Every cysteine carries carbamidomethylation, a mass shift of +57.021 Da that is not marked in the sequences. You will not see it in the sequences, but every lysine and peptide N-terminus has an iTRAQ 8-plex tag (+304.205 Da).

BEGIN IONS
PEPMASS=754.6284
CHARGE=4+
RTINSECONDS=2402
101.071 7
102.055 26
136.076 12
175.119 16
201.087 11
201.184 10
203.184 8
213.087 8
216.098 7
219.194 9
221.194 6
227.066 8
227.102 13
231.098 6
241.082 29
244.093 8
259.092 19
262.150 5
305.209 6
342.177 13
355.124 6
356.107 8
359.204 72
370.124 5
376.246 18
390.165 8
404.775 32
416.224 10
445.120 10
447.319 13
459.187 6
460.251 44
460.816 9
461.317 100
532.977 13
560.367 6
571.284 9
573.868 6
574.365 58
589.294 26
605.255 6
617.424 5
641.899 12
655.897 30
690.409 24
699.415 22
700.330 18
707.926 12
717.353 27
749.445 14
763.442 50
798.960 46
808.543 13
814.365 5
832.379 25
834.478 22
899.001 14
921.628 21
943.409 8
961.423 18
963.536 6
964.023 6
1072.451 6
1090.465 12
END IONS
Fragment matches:
y1+ +R: 175.119
y2+ +S: 262.150
y3+ +P: 359.204
y4+ +T: 460.251
y5+ +E: 589.294
y6+ +Q: 717.353
y7+ +D: 832.379
y8+ +E: 961.423
y9+ +E: 1090.465
b1+ +A: 376.246
b2+ +K: 808.543
b2++: 404.775
b3+ +L: 921.628
b3++: 461.317
b5++ +PE: 574.365
b6++ +Y: 655.897
b7++ +S: 699.415
b8++ +Q: 763.442
b9++ +A: 798.960
b10++ +A: 834.478
b11++ +E: 899.001
b12++ +E: 963.536
y3-NH3+: 342.177
y5-H2O+: 571.284
y6-NH3+: 700.330
y7-H2O+: 814.365
y8-H2O+: 943.409
y9-H2O+: 1072.451
b7-H2O++: 690.409
AE internal: 201.087
ET-H2O internal: 213.087
SQ internal: 216.098
PE internal: 227.102
ET internal: 231.098
EE-H2O internal: 241.082
DQ internal: 244.093
EE internal: 259.092
PEY internal: 390.165
PEYSQ internal: 605.255
imm(Q): 101.071
imm(E): 102.055
imm(Y): 136.076
intact tag: 305.209
b12++ isotope: 964.023
Peptide call: AKLPEYSQAAEEEEDQETPSR - 99%
Molecular formula: C114[13C]14H203N33[15N]2O48; Calculated monoisotopic mass: 3014.4930 Da; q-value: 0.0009; Measured neutral mass: 3014.484 Da

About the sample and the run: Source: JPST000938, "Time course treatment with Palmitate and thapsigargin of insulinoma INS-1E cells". The sample material stems from Rattus rattus. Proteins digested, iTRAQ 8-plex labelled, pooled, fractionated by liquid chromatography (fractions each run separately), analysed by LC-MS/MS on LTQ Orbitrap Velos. The proteins were cleaved with trypsin. Data were collected with HCD fragmentation on LTQ Orbitrap Velos.